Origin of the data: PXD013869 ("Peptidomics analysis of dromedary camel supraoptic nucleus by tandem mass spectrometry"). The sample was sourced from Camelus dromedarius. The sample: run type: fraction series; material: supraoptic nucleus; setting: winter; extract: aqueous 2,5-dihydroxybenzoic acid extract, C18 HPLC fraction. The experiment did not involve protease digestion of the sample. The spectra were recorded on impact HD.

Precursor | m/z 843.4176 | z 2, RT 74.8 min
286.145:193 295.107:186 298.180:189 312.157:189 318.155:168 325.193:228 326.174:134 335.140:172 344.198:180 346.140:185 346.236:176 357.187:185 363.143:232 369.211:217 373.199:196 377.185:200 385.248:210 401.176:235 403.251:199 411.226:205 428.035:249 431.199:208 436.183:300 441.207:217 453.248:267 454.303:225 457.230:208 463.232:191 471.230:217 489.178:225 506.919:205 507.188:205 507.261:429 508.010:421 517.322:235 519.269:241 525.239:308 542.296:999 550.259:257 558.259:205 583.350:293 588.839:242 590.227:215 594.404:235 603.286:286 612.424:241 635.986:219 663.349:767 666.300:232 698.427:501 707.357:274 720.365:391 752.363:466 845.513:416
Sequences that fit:
- (pyro)-QLTHSLGGGTGSGM(ox)GTLL	probable, 90%
Formula: C70H116N20O26S
Calculated mass: 1684.8090 Da
Intensity explained: 17%
Cleavages seen: 7 of 17
Precursor neutral mass: 1684.821 Da
Interpreted peaks:
b6+ 663.35
b7+ 720.37
b5+ 550.26
y4-H2O+ 385.25
y4+ 403.25
b4+ 463.23
a3+ 298.18
y3+ 346.24
b3+ 326.17